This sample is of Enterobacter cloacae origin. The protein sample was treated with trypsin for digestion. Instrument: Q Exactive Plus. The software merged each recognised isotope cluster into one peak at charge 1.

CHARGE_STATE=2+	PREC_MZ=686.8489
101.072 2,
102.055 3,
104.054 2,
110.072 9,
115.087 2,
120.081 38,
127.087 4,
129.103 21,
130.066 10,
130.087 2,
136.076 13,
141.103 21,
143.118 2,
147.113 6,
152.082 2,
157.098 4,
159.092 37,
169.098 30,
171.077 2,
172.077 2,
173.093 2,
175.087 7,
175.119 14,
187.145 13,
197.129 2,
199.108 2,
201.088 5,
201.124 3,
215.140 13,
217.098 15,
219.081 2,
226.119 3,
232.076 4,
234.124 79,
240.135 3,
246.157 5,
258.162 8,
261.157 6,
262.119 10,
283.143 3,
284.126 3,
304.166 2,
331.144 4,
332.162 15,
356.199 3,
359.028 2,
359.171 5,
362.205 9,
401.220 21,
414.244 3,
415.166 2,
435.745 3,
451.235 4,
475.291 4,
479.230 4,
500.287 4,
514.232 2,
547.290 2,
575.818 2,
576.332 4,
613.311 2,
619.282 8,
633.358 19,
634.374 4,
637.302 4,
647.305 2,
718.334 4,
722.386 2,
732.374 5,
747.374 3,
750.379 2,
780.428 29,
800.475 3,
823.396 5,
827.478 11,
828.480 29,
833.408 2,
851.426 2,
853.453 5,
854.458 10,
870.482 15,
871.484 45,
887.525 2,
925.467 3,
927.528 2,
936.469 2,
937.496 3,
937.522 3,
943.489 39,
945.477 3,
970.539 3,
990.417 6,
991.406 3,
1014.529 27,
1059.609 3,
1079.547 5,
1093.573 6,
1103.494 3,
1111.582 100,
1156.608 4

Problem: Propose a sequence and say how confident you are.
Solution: NFPAYFGTLTNK
Conf.: 99%

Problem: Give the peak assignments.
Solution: 120.081 imm. F | 129.103 y1-H2O | 130.087 y1-NH3 | 136.076 imm. Y | 141.103 internal-PA-CO | 147.113 y1 | 169.098 internal-PA | 187.145 internal-TL-CO | 197.129 internal-TL-H2O | 215.140 internal-TL | 234.124 a2 | 261.157 y2 | 262.119 b2 | 332.162 internal-PAY | 359.171 b3 | 362.205 y3 | 475.291 y4 | 479.230 internal-FPAY | 547.290 y10-H2O++ | 576.332 y5 | 633.358 y6 | 637.302 internal-PAYFGT | 780.428 y7 | 943.489 y8 | 1014.529 y9 | 1093.573 y10-H2O | 1111.582 y10

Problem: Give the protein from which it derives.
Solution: Bacteriophage Mx8 p63 C-terminal domain-containing protein (HWQ14_15455, A0A7H8UHE4), residues 239 to 250.

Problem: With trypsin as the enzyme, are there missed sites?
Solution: Zero.

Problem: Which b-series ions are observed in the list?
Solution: b2 and b3.

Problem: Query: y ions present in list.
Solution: y1, y2, y3, y4, y5, y6, y7, y8, y9 and y10.